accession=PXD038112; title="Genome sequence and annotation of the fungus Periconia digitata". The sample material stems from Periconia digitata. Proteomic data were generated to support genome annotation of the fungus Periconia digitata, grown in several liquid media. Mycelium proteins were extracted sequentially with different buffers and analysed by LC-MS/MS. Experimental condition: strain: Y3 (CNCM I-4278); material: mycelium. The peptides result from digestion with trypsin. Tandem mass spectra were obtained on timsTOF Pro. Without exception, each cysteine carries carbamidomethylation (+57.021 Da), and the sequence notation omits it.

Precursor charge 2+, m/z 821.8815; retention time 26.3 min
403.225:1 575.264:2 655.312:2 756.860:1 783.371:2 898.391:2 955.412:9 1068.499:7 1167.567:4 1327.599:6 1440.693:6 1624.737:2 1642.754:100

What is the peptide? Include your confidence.
1. MAICVLGDQHDIDR: 0.99

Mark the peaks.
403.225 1 y3
575.264 2 b5
655.312 2 y5
756.860 1 ?
783.371 2 y6
898.391 2 y7
955.412 9 y8
1068.499 7 y9
1167.567 4 y10
1327.599 6 y11
1440.693 6 y12
1624.737 2 ?
1642.754 100 precursor

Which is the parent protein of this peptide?
Ribosomal protein (PDIGIT_LOCUS1163, A0A9W4U2S2), residues 63 to 76.